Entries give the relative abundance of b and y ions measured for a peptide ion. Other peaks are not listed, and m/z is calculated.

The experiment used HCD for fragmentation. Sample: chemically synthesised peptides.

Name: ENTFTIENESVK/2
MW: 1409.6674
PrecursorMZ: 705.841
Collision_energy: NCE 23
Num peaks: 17
147.113 100 y1
244.093 220 b2
246.181 40 y2
333.213 90 y3
345.140 210 b3
462.256 40 y4
492.209 50 b4
533.774 50 y9²⁺
576.299 180 y5
584.298 50 y10²⁺
593.257 40 b5
705.341 949 y6
706.341 579 b6
818.425 589 y7
919.473 999 y8
1066.542 330 y9
1167.589 230 y10

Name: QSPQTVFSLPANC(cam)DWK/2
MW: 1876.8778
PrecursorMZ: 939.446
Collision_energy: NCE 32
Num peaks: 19
147.113 30 y1
216.098 50 b2
313.151 50 b3
333.192 130 y2
441.209 20 b4
448.219 40 y3
542.257 20 b5
608.250 110 y4
641.325 10 b6
722.293 130 y5
793.330 40 y6
831.901 40 y14²⁺
890.383 999 y7
1003.467 150 y8
1090.499 220 y9
1237.567 350 y10
1336.635 90 y11
1437.683 100 y12
1662.794 20 y14

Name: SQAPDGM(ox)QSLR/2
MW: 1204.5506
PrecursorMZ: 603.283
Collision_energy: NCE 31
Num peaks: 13
175.119 60 y1
216.098 999 b2
287.135 320 b3
288.203 20 y2
375.235 40 y3
460.219 769 y8²⁺
495.737 250 y9²⁺
503.294 40 y4
650.329 20 y5
707.350 180 y6
822.377 160 y7
919.430 879 y8
990.467 310 y9

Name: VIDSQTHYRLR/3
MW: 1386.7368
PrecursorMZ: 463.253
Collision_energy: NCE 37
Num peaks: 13
175.119 350 y1
213.160 80 b2
288.203 80 y2
372.717 100 y5²⁺
423.241 80 y6²⁺
444.304 30 y3
487.270 60 y7²⁺
530.786 879 y8²⁺
588.299 999 y9²⁺
607.367 50 y4
644.841 330 y10²⁺
744.426 30 y5
845.474 40 y6

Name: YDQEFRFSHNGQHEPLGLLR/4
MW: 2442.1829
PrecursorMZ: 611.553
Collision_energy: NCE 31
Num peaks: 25
175.119 120 y1
279.098 120 b2
288.203 30 y2
334.726 280 y6²⁺
401.287 20 y3
407.156 20 b3
458.309 320 y4
467.777 40 y8²⁺
549.575 40 b13³⁺
560.317 20 y10²⁺
571.393 170 y5
592.589 140 b14³⁺
617.339 50 y11²⁺
624.940 40 b15³⁺
636.671 70 y16³⁺
662.789 60 b10²⁺
668.445 999 y6
679.685 100 y17³⁺
691.300 30 b11²⁺
722.371 270 y18³⁺
760.714 480 y19³⁺
797.488 110 y7
823.858 110 b13²⁺
888.380 130 b14²⁺
934.547 60 y8

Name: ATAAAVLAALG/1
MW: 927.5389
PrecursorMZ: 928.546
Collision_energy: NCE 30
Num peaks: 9
189.123 60 y2
244.129 110 b3
315.166 390 b4
386.203 689 b5
485.272 859 b6
598.356 699 b7
669.393 999 b8
740.430 629 b9
853.514 60 b10